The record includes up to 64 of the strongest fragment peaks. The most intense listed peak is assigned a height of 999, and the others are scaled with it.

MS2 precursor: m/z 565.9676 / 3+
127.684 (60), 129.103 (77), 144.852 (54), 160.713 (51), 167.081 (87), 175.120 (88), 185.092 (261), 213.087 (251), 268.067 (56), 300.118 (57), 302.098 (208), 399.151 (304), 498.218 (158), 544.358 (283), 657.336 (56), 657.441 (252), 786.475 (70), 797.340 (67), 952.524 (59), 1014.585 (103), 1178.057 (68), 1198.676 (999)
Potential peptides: {"PDADVPSDIEIIKQR": 0.99}
PTMs: none
Backbone bonds with an ion: 9 of 14
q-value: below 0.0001
Order not shown by the fragments: P1-D2, A3-D4, P6-S7, I12-Q14
Labelled peaks: y(10) (1198.676); b(4) (399.151); y(4) (544.358); a(2) (185.092); y(5) (657.441); b(2) (213.087); internal DAD (302.098); b(5) (498.218); y(8) (1014.585); y(1) (175.120); y(6) (786.475); b(8) (797.340); internal PSD (300.118)

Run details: In terms of species, the sample is from Nitrososphaera viennensis EN76. Experimental condition: strain: EN76; material: cells; treatment: copper limitation (TETA chelator); time: 13 days; extract: TRIzol protein extract. The peptides come from proteins digested with trypsin. The mass spectrometer used for acquisition was Q Exactive Plus. Multiply charged fragments may be listed at their singly charged m/z, since the data were charge-deconvoluted.